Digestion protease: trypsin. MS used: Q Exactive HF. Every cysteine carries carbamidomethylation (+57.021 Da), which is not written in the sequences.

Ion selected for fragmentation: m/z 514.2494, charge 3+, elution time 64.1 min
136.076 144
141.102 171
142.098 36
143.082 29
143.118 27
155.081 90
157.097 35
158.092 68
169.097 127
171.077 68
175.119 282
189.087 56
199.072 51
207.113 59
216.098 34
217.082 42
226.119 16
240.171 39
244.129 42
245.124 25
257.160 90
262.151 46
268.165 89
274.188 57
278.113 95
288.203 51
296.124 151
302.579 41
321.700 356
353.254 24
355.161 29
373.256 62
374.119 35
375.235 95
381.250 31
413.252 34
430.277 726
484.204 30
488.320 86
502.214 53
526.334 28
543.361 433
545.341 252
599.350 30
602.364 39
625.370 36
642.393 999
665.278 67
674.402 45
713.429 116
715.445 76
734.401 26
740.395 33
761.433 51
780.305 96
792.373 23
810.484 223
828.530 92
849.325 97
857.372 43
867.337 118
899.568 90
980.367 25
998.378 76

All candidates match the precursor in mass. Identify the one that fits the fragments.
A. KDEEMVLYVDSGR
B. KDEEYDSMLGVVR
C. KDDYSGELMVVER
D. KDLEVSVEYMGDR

Final answer: B, KDEEYDSMLGVVR. Matched fragment ions of the b and y series: 3 for A, 13 for B, 2 for C and 2 for D.

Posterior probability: 0.99
Marked peaks:
- imm. Y, 136.076
- y1-NH3, 158.092
- y1, 175.119
- b2-H2O, 226.119
- b2, 244.129
- y2-NH3, 257.160
- y2, 274.188
- b3-H2O, 355.161
- y3, 373.256
- internal DEE, 374.119
- y4-NH3, 413.252
- y4, 430.277
- b4-H2O, 484.204
- b4, 502.214
- y5-NH3, 526.334
- y5, 543.361
- b5, 665.278
- y6, 674.402
- y7, 761.433
- b6, 780.305
- b7-H2O, 849.325
- b7, 867.337
- b8-H2O, 980.367
- b8, 998.378
Probable co-eluting peptide: KAILNLSLR (2+, m/z 514.34): y2 288.203, y3 375.235, y4 488.320, y5 602.364, y6 715.445, y7 828.530, y8 899.568